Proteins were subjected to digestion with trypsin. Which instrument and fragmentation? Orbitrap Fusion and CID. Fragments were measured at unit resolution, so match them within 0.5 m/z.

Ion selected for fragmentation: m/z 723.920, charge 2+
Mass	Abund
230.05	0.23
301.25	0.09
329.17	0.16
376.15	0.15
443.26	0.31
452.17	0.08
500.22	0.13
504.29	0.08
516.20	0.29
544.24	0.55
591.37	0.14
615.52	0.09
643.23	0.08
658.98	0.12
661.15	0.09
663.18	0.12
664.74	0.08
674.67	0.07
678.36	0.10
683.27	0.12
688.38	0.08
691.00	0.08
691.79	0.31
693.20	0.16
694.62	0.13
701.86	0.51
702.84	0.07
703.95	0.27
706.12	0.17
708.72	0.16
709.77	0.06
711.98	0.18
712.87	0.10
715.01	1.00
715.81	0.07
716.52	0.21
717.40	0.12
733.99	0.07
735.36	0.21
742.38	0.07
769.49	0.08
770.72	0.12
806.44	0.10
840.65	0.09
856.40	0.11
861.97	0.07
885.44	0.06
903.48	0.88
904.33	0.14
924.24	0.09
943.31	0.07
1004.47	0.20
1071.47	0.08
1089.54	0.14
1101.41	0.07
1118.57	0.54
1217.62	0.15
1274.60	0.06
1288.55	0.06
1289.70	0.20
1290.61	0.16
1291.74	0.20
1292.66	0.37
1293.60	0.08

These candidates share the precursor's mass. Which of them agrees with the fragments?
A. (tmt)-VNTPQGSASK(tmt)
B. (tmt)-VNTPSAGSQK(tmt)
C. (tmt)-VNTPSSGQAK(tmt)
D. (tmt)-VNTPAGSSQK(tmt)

Which one? D, (tmt)-VNTPAGSSQK(tmt). Matching the b and y ions to the spectrum gives 12 for A, 14 for B, 10 for C and 18 for D.

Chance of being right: 99%
Ions assigned:
376.15,y1
504.29,y2
591.37,y3
678.36,y4
735.36,y5
806.44,y6
903.48,y7
452.17,y7++
1004.47,y8
1118.57,y9
329.17,b1
443.26,b2
544.24,b3
769.49,b6
856.40,b7
943.31,b8
1071.47,b9
885.44,y7-H2O
1101.41,y9-NH3
301.25,a1
516.20,a3
715.01,parent-H2O++
904.33,y7 13C